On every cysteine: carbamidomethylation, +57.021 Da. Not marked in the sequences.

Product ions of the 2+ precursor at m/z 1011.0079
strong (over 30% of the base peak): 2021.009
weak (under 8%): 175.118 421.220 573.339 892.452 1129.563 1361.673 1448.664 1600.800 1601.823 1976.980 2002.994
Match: YTRPAAPSLGDFGDVLGER, probability 0.90
Precursor error: -0.1 ppm
Backbone bonds with an ion: 5 of 18
From protein: Vigilin-like (LOC113506981, A0A7E5WZK8)
Protein's organism: Trichoplusia ni
Precursor neutral mass: 2020.001 Da
Ion assignments: 2021.009 (parent), 1129.563 (b11), 892.452 (y8), 573.339 (y5), 1361.673 (y13), 1600.800 (y16), 421.220 (b3), 175.118 (y1)

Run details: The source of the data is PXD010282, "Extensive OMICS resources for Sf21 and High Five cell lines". Species listed for the study: Spodoptera frugiperda and Trichoplusia ni. The sample: strain: High Five; material: cells; extract: tryptic peptides, high pH reversed-phase prefractionated; method: MaxQuant Andromeda peak list, HCD FTMS. Protease used: trypsin. Charge deconvolution was applied to those fragments whose charge was readable.